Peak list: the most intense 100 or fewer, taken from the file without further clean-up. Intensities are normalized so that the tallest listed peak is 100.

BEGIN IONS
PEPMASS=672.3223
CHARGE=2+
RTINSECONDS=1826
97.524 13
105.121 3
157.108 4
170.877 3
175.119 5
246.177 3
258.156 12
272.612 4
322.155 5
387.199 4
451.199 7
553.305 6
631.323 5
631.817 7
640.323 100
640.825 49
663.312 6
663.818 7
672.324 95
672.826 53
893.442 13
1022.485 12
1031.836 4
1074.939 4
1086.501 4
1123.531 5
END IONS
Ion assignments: y1-H2O 157.108, y1 175.119, b2 258.156, y2 322.155, y3-CH4SO 387.199, y3 451.199, b5 553.305, precursor-CH4SO++ 640.323, precursor-CH4SO++ iso1 640.825, precursor-H2O++ 663.312, precursor-NH3++ 663.818, precursor++ 672.324, precursor++ iso1 672.826, b8 893.442, b9 1022.485, y9 1086.501, y10-CH4SO 1123.531
Interpretation: RTPPTPQDEM(ox)R (prob. 0.99)
Modifications: oxidation on M10 | Chemical formula: C54H90N18O20S | Precursor mass error: +0.1 ppm | Bond coverage: 5 of 10 | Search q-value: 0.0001 | Measured neutral mass: 1342.630 Da | Residues whose order the peaks leave open: R1-T2, P3-T5, P6-D8

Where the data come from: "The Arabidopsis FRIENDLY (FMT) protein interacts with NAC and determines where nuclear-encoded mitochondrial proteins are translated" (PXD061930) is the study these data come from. Species sampled: Arabidopsis thaliana. Experimental condition: material: seedlings; time: 8 days growth, 6 h biotin labelling; medium: liquid medium; extract: streptavidin-purified biotinylated proteins, on-bead trypsin digest. For digestion, trypsin was used. Instrument for these spectra: Q Exactive Plus.